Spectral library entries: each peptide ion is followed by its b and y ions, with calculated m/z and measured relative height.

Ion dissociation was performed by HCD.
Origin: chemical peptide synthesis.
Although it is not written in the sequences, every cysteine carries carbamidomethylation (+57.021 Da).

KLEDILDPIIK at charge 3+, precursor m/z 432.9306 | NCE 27
147.1128 [16] y1
235.6705 [27] y4++
242.1863 [5] b2
260.1969 [26] y2
293.1840 [4] y5++
349.7260 [2] y6++
371.2289 [6] b3
373.2809 [8] y3
462.7555 [1] b8++
470.3337 [93] y4
486.2558 [50] b4
585.3607 [54] y5
599.3399 [100] b5
698.4447 [25] y6
712.4240 [10] b6
827.4509 [8] b7
1037.5878 [1] b9

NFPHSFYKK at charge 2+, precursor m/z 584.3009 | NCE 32
147.1128 [24] y1
262.1186 [18] b2
275.2078 [8] y2
359.1714 [5] b3
405.2189 [24] y6++
438.2711 [5] y3
453.7452 [75] y7++
496.2303 [3] b4
511.2481 [1] b8++
527.2795 [8] y8++
583.2623 [2] b5
585.3395 [8] y4
672.3715 [33] y5
730.3307 [2] b6
809.4304 [18] y6
893.3940 [3] b7
906.4832 [100] y7
1021.4890 [2] b8

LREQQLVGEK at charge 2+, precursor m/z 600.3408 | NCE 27
147.1128 [50] y1
270.1924 [6] b2
276.1554 [17] y2
328.1797 [10] b5++
333.1768 [100] y3
384.7218 [16] b6++
399.2350 [5] b3
432.2453 [29] y4
434.2560 [5] b7++
462.7667 [4] b8++
527.2880 [14] b9++
527.2936 [14] b4
543.7988 [2] y9++
545.3293 [12] y5
655.3522 [30] b5
673.3879 [4] y6
768.4363 [51] b6
801.4465 [4] y7
867.5047 [95] b7
924.5261 [39] b8
930.4891 [14] y8
1053.5687 [68] b9